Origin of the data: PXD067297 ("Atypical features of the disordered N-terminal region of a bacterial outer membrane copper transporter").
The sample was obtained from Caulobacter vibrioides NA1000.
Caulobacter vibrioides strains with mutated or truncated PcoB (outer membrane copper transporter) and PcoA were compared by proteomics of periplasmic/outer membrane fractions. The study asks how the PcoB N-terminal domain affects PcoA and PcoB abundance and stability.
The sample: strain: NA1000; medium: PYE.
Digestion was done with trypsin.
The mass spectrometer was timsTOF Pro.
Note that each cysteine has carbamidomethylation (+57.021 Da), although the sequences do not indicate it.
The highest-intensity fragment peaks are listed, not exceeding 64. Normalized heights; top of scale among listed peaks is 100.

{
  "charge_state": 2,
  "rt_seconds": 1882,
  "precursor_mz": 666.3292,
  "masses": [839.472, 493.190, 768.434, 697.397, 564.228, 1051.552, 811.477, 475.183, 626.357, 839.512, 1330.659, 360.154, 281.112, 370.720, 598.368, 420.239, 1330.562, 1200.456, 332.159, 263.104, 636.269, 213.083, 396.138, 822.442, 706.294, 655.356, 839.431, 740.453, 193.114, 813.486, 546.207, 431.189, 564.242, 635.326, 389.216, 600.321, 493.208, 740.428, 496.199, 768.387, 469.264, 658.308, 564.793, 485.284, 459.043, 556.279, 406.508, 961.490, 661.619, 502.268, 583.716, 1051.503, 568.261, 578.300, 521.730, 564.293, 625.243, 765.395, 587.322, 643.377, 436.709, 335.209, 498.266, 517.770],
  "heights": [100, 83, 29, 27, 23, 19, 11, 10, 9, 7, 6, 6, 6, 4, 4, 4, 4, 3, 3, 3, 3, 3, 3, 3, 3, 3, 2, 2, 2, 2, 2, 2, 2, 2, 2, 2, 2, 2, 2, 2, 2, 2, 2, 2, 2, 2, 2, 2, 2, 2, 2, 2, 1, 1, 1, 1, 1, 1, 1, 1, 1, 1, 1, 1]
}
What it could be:
  LRDQLAAAPDFD 0.99
PTMs: none; Molecular formula: C58H90N16O20; Theoretical neutral mass: 1330.6517 Da; Backbone bonds with an ion: 6 of 11; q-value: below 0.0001; Observed mass: 1330.644 Da; Stretches of unproven order: L1-L5, F11-D12
Ions assigned: b8 (839.472); y4 (493.190); b7 (768.434); b6 (697.397); y5 (564.228); b10 (1051.552); a8 (811.477); y4-H2O (475.183); b5 (626.357); PDF internal (360.154); y2 (281.112); a5 (598.368); b8 2+ (420.239); y2-H2O (263.104); y3 (396.138); b8-NH3 (822.442); APDF internal (431.189); b10-NH3 2+ (517.770)